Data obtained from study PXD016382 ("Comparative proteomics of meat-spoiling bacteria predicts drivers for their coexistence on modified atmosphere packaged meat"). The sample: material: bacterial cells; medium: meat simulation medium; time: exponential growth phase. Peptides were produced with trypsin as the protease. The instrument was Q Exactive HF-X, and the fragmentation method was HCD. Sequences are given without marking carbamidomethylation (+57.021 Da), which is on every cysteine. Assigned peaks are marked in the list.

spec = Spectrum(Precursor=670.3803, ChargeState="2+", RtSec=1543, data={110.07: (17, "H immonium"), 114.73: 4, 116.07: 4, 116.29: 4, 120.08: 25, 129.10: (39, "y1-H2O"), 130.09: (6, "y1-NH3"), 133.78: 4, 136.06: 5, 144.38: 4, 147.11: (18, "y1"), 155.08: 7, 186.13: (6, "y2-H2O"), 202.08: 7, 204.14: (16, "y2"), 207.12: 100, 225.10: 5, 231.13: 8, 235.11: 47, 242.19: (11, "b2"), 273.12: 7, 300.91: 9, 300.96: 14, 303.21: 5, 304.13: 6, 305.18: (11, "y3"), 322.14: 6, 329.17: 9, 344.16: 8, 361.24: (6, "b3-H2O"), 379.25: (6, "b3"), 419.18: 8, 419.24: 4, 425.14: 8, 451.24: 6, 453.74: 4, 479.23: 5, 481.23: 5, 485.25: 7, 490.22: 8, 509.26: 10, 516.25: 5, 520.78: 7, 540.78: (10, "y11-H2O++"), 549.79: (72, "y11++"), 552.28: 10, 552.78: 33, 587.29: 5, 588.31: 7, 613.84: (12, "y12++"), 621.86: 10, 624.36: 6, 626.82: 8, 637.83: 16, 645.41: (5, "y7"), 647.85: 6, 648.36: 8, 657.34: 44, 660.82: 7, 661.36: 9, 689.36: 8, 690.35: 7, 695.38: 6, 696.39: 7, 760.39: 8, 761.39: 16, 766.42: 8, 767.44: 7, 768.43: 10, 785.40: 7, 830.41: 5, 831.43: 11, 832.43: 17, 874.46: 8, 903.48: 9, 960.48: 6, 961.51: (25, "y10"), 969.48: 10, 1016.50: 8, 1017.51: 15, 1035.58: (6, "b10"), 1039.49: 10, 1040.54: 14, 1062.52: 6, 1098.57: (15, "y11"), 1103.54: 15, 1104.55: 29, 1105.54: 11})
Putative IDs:
1. LKHSNDAGVLTGK	almost certain, 99%
Modifications: none; Monoisotopic mass: 1338.7256 Da; Error: +15.3 ppm; Share of listed intensity explained: 26%; Cleavages seen: 7 of 12; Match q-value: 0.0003; Taxon: Brochothrix thermosphacta